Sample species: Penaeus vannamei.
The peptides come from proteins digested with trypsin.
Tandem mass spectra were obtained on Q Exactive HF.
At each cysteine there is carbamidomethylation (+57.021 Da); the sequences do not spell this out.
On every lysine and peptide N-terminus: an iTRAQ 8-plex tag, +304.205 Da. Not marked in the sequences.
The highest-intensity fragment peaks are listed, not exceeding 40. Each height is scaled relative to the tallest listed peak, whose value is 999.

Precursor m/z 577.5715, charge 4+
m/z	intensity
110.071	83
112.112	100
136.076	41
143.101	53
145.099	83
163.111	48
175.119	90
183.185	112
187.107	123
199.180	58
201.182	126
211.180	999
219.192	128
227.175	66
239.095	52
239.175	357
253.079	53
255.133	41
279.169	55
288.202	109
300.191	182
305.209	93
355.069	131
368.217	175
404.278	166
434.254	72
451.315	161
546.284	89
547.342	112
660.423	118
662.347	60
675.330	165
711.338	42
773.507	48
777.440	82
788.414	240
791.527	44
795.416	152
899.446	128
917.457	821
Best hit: EIILLGDFGMHPDNK
Estimated confidence: 0.90
Close rivals: none close
Formula: C90[13C]14H167N25[15N]2O29S
Mass error: +0.6 ppm
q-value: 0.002
Protein match: Endonuclease/exonuclease/phosphatase family domain-containing protein 1 (C7M84_006576, A0A423TEJ8)
Residues: 513-527
Precursor neutral mass: 2306.257 Da
Fragment ions: 451.315 is y1; 660.423 is b3; 547.342 is b2; 110.071 is imm H; 777.440 is y4; 434.254 is b1; 773.507 is b4; 711.338 is y10 2+